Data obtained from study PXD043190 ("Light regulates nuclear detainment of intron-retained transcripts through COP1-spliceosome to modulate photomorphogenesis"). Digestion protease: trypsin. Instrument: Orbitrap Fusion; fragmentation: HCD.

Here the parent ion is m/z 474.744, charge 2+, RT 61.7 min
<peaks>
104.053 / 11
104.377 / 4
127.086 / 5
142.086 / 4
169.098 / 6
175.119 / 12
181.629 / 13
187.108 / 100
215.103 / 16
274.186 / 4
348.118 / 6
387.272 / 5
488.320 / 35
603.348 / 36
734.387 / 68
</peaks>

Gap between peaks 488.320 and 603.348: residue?
They sit 115.028 apart, and that matches aspartate (D) (residue mass 115.027).

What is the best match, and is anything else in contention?
- DVMDTIVR (confidence 99%)

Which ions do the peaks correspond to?
175.119,y1
274.186,y2
387.272,y3
488.320,y4
603.348,y5
734.387,y6
215.103,b2
187.108,a2
104.053,imm. M

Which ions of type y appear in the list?
y1, y2, y3, y4, y5 and y6.

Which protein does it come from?
Flavin mononucleotide hydrolase 1, chloroplatic (FHY1, Q84VZ1), residues 53 to 60; it is shared, with other genes numbering 3.